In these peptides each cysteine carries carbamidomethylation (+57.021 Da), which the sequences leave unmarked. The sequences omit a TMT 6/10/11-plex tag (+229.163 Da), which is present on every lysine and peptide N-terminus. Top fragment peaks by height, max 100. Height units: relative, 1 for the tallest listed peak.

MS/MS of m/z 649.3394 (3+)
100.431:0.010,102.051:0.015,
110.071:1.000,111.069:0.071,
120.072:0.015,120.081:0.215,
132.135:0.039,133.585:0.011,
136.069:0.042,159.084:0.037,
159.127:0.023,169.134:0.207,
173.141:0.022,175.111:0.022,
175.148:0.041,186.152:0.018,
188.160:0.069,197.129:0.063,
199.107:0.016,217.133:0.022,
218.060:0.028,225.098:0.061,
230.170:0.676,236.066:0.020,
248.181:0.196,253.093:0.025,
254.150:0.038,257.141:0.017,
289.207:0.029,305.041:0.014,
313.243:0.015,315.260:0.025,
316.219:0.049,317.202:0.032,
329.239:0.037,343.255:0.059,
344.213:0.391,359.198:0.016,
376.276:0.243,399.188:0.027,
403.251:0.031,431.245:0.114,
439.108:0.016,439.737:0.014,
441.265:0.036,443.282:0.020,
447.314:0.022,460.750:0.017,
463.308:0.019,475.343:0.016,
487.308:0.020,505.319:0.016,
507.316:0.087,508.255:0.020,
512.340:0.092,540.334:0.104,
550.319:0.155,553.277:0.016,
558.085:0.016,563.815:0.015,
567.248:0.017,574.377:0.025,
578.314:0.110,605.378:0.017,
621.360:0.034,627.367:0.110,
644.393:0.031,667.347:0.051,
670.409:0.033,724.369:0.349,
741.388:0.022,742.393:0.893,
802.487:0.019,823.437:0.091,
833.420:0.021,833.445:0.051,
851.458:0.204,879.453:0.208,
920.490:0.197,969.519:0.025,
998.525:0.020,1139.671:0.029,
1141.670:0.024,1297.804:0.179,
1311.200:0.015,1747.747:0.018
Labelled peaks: 376.276 y1 +K, 507.316 y2 +M, 667.347 y3 +C, 724.369 y4 +G, 823.437 y5 +V, 920.490 y6 +P, 460.750 y6(2+), 344.213 b1 +N, 441.265 b2 +P, 540.334 b3 +V, 627.367 b4 +S, 742.393 b5 +D, 879.453 b6 +H, 316.219 a1, 512.340 a3, 851.458 a6, 169.134 PV-28 internal, 197.129 PV internal, 218.060 GC internal, 225.098 DH-28 internal, 253.093 DH internal, 254.150 PVG internal, 399.188 PVSD internal, 110.071 Imm-H, 120.081 Imm-F, 230.170 whole tag
Proposed peptide: NPVSDHFPVGCMK
Conf.: almost certain
Mods: only the fixed ones
Formula: C80[13C]8H138N20[15N]2O23S2
Calculated monoisotopic mass: 1944.9956 Da
Precursor mass error: +0.4 ppm
Intensity explained: 72%
Bonds covered: 12 of 12
Order not shown by the fragments: none

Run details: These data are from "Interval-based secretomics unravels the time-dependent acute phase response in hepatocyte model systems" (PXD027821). Organism: Homo sapiens. Experimental condition: material: secretome (cell culture supernatant). The protein sample was treated with trypsin for digestion. The instrument used was Q Exactive.